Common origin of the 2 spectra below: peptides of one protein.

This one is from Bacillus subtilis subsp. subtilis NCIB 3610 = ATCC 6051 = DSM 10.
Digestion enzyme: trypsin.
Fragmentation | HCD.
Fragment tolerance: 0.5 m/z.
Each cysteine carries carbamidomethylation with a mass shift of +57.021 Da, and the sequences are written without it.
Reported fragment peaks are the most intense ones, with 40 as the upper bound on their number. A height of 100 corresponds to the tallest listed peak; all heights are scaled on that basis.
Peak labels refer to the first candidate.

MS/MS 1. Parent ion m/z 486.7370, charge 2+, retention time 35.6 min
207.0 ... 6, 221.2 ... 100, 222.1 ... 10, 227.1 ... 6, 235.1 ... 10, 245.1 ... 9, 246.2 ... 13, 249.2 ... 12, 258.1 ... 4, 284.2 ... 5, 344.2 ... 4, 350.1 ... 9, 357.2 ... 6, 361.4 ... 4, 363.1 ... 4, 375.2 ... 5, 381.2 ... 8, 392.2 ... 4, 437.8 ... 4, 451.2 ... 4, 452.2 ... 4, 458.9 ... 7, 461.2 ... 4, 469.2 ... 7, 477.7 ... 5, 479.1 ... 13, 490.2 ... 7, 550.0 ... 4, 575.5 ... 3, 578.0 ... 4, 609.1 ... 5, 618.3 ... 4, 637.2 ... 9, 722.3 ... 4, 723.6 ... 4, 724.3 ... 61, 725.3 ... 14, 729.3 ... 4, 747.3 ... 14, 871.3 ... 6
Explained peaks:
a2: 221.2
y6: 724.3
y6 13C: 725.3
y2: 246.2
b2: 249.2
y5: 637.2
y4: 490.2
y3-H2O: 357.2
y7: 871.3
parent-H2O++: 477.7
y3: 375.2
Proposed peptide: TFSFDEVK (very high)

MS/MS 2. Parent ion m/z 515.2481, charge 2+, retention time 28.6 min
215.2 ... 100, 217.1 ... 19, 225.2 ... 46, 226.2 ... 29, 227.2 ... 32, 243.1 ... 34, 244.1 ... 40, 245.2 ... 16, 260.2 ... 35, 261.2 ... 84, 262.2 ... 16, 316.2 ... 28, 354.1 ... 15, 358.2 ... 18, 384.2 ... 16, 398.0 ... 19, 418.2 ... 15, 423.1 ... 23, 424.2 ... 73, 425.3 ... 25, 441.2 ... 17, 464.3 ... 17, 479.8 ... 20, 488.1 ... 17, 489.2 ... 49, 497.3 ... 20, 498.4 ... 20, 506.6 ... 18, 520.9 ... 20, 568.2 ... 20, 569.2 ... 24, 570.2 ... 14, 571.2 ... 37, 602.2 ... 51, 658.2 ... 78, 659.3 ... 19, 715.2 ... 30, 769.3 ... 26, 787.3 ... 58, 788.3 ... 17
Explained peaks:
a2: 215.2
y2: 261.2
y5: 658.2
y3: 424.2
y6: 787.3
b2-H2O: 225.2
y2-NH3: 244.1
y4: 571.2
b2: 243.1
b6: 769.3
y3 13C: 425.3
y5 13C: 659.3
y6 13C: 788.3
b4-H2O: 441.2
b3-H2O: 354.1
Proposed peptide: ELESFYNK (very high)

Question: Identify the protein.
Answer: Putative peptidyl-prolyl cis-trans isomerase YacD (yacD, P37566).

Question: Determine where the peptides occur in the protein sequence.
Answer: ELESFYNK (139-146), TFSFDEVK (253-260).

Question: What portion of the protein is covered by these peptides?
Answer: Sequence coverage is 5% (16 of 297 residues).